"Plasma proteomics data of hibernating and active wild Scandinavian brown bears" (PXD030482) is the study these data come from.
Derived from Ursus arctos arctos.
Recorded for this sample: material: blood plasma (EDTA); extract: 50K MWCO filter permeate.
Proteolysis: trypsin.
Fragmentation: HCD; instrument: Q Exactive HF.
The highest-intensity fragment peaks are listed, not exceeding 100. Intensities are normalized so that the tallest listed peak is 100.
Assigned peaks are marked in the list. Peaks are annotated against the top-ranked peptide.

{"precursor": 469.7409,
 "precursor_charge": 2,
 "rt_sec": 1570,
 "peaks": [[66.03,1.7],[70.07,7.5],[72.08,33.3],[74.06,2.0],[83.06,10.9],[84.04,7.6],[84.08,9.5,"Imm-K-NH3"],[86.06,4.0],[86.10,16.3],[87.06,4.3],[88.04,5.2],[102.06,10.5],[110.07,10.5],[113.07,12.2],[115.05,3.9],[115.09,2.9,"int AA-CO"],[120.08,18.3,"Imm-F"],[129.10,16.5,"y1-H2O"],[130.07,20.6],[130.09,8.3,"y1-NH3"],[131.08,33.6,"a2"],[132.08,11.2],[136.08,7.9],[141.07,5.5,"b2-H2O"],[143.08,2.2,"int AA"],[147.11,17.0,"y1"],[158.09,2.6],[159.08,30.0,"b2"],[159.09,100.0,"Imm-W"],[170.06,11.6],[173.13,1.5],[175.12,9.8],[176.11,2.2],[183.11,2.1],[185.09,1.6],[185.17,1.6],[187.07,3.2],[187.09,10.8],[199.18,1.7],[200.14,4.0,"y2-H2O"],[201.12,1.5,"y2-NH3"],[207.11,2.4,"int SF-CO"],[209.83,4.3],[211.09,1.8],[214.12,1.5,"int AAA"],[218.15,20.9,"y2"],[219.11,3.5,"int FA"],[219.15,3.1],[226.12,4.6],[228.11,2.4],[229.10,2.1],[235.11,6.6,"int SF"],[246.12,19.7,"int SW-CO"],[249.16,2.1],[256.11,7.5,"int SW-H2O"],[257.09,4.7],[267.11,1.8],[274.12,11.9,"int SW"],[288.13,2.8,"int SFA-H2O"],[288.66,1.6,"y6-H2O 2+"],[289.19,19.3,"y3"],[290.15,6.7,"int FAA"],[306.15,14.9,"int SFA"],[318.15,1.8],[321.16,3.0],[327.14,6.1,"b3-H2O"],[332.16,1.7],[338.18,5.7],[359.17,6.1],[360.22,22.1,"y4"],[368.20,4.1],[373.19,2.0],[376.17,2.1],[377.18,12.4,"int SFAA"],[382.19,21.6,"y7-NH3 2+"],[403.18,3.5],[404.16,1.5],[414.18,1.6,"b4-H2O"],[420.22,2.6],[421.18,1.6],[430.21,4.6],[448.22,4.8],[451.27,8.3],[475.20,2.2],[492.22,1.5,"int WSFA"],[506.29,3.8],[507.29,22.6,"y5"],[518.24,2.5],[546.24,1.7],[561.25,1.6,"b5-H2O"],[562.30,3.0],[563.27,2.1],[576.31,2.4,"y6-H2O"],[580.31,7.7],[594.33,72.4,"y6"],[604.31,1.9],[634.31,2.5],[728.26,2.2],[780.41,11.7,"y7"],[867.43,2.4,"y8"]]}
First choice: ASWSFAAAK (prob. 0.99)
PTMs: none; Bond coverage: 8 of 8; Order taken from the database: none